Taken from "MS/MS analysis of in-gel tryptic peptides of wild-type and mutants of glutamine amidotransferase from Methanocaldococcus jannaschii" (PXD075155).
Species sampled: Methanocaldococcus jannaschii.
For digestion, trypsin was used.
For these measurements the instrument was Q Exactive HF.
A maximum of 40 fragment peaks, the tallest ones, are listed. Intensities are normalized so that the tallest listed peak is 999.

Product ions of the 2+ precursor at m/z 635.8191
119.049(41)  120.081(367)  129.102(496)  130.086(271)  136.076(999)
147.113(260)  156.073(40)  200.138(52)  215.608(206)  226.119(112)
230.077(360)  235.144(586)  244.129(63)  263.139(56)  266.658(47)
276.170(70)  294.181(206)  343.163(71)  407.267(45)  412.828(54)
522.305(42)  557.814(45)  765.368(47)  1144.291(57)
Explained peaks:
| m/z | ion |
|---|---|
| 136.08 | imm(Y) |
| 235.14 | a2 |
| 129.10 | y1-18 |
| 120.08 | imm(F) |
| 230.08 | internal ND |
| 130.09 | y1-17 |
| 147.11 | y1 |
| 294.18 | y2 |
| 343.16 | internal NDL |
| 276.17 | y2-18 |
| 244.13 | internal DK |
| 263.14 | b2 |
| 765.37 | y6 |
| 407.27 | y3 |
Leading candidate: YVDKENDLFK (99%)
Elemental formula: C58H87N13O19 | Theoretical neutral mass: 1269.6241 Da | Explained intensity: 85% | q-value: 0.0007 | Protein match: GMP synthase [glutamine-hydrolyzing] subunit A (guaAA, Q58970) | Termini: one end was not made by the enzyme | Order not shown by the fragments: Y1-V2, D3-K4, E5-D7